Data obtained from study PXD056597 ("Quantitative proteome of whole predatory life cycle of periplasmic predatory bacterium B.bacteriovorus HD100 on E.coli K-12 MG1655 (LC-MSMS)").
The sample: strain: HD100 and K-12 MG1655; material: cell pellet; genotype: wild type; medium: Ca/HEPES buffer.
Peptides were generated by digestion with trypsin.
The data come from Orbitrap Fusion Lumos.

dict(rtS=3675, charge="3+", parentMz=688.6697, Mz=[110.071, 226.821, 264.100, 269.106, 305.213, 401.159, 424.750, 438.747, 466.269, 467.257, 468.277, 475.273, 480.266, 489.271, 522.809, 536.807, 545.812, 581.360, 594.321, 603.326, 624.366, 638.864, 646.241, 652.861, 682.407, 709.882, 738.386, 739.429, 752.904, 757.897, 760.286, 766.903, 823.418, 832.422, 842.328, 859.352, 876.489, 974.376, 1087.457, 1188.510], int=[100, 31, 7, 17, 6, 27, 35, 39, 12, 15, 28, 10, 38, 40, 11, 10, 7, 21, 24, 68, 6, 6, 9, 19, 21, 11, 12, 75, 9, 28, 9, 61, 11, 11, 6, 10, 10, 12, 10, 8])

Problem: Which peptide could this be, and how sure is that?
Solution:
* (tmtpro)-YITGHTLDVNGGMHMN | 99%

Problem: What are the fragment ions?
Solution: imm. H (110.07); y2 (264.10); int(MH) (269.11); cleaved tag (305.21); y3 (401.16); b5^2 (438.75); b1 (468.28); b6-H2O^2 (480.27); b6^2 (489.27); b7-H2O^2 (536.81); b7^2 (545.81); b2 (581.36); b8-H2O^2 (594.32); b8^2 (603.33); y6 (646.24); b9^2 (652.86); b3 (682.41); b10^2 (709.88); b11^2 (738.39); b4 (739.43); b12-H2O^2 (757.90); y7 (760.29); b12^2 (766.90); b13-H2O^2 (823.42); b13^2 (832.42); y8-NH3 (842.33); y8 (859.35); b5 (876.49); y9 (974.38); y10 (1087.46); y11 (1188.51)

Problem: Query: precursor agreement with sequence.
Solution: Using the theoretical m/z of 688.6703, one obtains an error of -0.8 ppm.

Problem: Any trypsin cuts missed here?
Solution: No site was missed.

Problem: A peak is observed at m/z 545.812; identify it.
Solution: The peak at m/z 545.812 belongs to b7^2, i.e. the first 7 residues (YITGHTL), charge 2+.

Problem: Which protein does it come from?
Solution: 3-oxoacyl-[acyl-carrier-protein] reductase (B9G79_09045, A0A1Z3N8A1), residues 234 to 249; the same sequence is also encoded elsewhere (other genes: 3).